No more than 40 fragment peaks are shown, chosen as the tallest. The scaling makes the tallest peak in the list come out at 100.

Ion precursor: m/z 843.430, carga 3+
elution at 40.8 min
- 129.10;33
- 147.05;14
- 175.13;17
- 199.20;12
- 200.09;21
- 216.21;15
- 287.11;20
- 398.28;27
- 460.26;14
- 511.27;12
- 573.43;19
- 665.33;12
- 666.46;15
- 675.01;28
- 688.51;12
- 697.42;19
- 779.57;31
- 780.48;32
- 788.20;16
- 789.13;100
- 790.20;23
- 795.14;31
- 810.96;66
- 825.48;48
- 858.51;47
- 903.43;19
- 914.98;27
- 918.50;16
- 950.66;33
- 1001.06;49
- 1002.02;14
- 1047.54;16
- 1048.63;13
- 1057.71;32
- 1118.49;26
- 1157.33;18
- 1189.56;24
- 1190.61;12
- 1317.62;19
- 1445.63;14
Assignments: y1 at 175.13, y5 at 573.43, y6 at 688.51, y8 at 918.50, y9 at 1047.54, y10 at 1118.49, y11 at 1189.56, y12 at 1317.62, y13 at 1445.63, y16 2+ at 858.51, y17 2+ at 914.98, y18 2+ at 950.66, y19 2+ at 1001.06, y20 2+ at 1057.71, y22 2+ at 1157.33, b2 at 216.21, b3 at 287.11, b5-NH3 at 511.27, y9 isotope at 1048.63, y11 isotope at 1190.61
Call: QSAQLTALAAQQQAAEETDKVNGR 99%
Bonds covered: 16 of 23
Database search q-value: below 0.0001
Precursor neutral mass: 2527.268 Da
Stretches of unproven order: Q1-S2, A9-Q11, E17-T18, K20-G23

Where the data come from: Taxon: Xenopus laevis. Sample details: material: egg extract; extract: biotinylated H3.3 N-terminal tail peptide pull-down, streptavidin beads. Protein digestion was performed with trypsin. The measurements used Orbitrap Fusion as the mass spectrometer and HCD for fragmentation. Low-resolution MS/MS; allow 0.5 m/z on fragment masses.